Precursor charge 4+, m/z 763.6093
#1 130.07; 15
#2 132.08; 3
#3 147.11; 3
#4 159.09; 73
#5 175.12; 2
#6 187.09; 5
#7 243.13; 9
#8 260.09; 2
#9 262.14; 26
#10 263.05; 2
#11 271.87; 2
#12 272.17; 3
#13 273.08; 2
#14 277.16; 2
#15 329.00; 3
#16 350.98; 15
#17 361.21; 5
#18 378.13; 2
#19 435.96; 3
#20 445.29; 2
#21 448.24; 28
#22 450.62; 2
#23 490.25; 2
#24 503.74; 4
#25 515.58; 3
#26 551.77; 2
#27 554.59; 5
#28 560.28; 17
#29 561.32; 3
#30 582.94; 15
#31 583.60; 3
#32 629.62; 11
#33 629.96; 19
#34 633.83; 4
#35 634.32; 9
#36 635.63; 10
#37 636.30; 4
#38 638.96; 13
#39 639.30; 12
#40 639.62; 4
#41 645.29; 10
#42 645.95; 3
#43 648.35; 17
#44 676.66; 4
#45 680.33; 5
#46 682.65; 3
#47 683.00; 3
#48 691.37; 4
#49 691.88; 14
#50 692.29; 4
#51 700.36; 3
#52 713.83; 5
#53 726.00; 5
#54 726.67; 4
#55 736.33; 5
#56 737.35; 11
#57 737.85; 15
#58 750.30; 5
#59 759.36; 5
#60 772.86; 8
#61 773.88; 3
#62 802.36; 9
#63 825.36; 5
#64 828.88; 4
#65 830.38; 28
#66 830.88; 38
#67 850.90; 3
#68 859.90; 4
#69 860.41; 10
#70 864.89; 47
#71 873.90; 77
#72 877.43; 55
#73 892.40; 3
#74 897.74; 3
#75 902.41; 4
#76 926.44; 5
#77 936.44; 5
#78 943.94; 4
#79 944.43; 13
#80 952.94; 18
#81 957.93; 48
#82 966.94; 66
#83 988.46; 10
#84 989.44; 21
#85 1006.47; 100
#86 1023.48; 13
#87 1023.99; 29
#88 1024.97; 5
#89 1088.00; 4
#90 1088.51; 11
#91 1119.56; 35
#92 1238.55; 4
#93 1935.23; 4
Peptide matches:
#1 YLPHHSAHSSQLDADSWIENDSLSVDK (high, 99%)
PTMs: none | Molecular formula: C132H195N37O47 | Precursor error: +2.5 ppm | Share of listed intensity explained: 71% | Cleavages seen: 14 of 26 | Protein match: Trafficking protein particle complex subunit 10 (TRAPPC10, P48553) | Location: 1167-1193 | Precursor neutral mass: 3050.408 Da | Residues whose order the peaks leave open: Y1-L2, P3-D13, N20-D21
Ion assignments:
147.11	y1
159.09	immonium W
243.13	int. IE
262.14	y2
277.16	b2
361.21	y3
448.24	y4
503.74	y9^2+
515.58	b14^3+
551.77	y10-NH3^2+
560.28	y10^2+
561.32	y5
582.94	b16^3+
648.35	y6
682.65	b18^3+
737.35	b13^2+
737.85	b13^2+ M+1
759.36	prec-NH3^4+
772.86	b14^2+
830.38	b15^2+
830.88	b15^2+ M+1
860.41	y8-NH3
864.89	b16-H2O^2+
873.90	b16^2+
877.43	y8
897.74	b24^3+
957.93	b17-H2O^2+
966.94	b17^2+
988.46	y9-H2O
989.44	y9-NH3
1006.47	y9
1023.48	b18^2+
1023.99	b18^2+ M+1
1088.00	b19^2+
1119.56	y10

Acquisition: This sample is of Homo sapiens origin. The proteins underwent trypsin digestion. The spectra were recorded with HCD fragmentation.